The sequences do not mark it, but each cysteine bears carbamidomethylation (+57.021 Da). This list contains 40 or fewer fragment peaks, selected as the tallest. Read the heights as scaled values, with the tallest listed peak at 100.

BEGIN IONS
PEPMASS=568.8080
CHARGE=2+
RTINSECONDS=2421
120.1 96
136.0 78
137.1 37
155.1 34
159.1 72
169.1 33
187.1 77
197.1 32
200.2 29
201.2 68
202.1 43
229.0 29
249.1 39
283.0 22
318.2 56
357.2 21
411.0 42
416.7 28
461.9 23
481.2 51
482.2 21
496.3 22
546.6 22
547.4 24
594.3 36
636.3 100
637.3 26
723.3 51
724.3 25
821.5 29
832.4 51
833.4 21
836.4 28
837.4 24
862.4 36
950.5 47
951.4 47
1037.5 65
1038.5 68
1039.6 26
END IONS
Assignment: VSNLEIYYK(+8), confident, 99%
Modified residues: a heavy SILAC label on K9
Precursor mass error: +0.9 ppm
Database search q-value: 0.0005
Protein: Clathrin heavy chain (CHC1, P22137)
Annotation:
imm. Y: 136.0
b2: 187.1
a2: 159.1
y8: 1037.5
y2: 318.2
y3: 481.2
y5: 723.3
y7: 950.5
y4: 594.3
y1: 155.1
b2-H2O: 169.1
y6: 836.4
y5 13C: 724.3
b3-H2O: 283.0
y3 13C: 482.2

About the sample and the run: The analysed material came from Saccharomyces cerevisiae. The protease here was trypsin. MS/MS on Orbitrap Fusion, fragmentation by HCD. The fragment scans are low resolution (about ±0.5 m/z).